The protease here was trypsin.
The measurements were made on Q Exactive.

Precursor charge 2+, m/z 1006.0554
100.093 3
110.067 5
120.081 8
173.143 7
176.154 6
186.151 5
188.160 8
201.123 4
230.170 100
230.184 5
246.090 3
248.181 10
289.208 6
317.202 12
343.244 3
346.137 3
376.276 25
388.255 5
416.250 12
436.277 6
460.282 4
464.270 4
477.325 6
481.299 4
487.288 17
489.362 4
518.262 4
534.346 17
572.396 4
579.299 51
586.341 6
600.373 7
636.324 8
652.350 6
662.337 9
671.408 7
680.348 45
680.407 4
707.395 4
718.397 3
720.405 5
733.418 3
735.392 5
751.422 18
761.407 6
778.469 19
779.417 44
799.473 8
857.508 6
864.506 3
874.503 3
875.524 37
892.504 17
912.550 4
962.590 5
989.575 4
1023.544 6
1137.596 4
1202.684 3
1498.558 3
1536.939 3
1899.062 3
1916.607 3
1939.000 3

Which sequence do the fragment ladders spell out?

Precursor m/z 1006.0554, charge 2+, neutral mass 2010.096 Da.

y series | from C-terminus | start H2O + H+ (19.018):
y1 376.276: +357.258 = K(+229.16)
y2 489.362: +113.086 = L/I
y4 751.422: +262.060 = possibly D + M(+15.99) (order not shown)
Whole peptide (MH+) minus the last y ion: 1259.68 = a gap (residues unknown)

The b ladder begins at 1.007 (a proton) and is read from the N-terminus:
b1 416.250: +415.243 = W with the terminal +229.16
b2 487.288: +71.038 = A
b3 600.373: +113.085 = L/I
b4 671.408: +71.035 = A
b5 799.473: +128.065 = Q
b6 912.550: +113.077 = L/I

From b 912.550, y 751.422 and the neutral mass: 348.14 = a gap (residues unknown)

These singly charged ions give only part of the sequence: [TMT6plex]-WALAQL[gap 348.14][gap 262.060]LK[TMT6plex]. Mass does not tell L from I, so L stands for either.

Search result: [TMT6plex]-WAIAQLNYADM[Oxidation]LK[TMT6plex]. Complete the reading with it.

- NYA: calculated 348.143, observed 348.14
- DM[Oxidation]: calculated 262.062, observed 262.060
Calculated mass 2010.101 Da; observed 2010.096 Da.

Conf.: 99%
Marked peaks:
230.170: intact tag
376.276: y1
751.422: y4
487.288: b2
416.250: b1
662.337: y9-NH3²⁺
799.473: b5
600.373: b3
671.408: b4
388.255: a1
912.550: b6
489.362: y2
572.396: y3-CH4SO
733.418: y4-H2O